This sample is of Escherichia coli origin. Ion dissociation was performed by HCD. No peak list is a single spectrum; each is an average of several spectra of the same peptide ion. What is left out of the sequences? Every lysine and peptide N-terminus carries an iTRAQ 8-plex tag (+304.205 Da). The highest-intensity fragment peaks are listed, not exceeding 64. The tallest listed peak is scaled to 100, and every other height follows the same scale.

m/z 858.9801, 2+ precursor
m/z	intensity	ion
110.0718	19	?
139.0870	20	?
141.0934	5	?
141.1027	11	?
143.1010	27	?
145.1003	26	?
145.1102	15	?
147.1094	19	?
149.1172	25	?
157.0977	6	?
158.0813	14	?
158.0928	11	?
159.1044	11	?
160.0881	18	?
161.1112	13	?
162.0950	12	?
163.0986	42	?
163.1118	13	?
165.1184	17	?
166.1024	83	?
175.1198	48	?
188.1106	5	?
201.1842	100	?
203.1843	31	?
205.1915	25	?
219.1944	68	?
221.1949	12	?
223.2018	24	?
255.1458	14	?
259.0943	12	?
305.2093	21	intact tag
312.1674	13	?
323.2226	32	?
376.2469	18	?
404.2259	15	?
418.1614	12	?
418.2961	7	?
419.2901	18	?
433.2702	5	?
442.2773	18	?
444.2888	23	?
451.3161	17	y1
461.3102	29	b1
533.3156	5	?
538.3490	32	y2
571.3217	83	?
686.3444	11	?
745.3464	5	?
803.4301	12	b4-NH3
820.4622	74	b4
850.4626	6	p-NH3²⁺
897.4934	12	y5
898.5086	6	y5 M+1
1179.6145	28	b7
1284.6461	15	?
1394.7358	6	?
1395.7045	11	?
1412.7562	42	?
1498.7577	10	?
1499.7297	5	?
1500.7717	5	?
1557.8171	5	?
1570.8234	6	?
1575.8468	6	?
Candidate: RPFDFPDSK [almost certain]
Matched intensity: 17% | Cleavages seen: 4 of 8 | From protein: Penicillin-binding protein 1B (mrcB, P02919) | Organism: Escherichia coli | Stretches of unproven order: P2-D4, F5-D7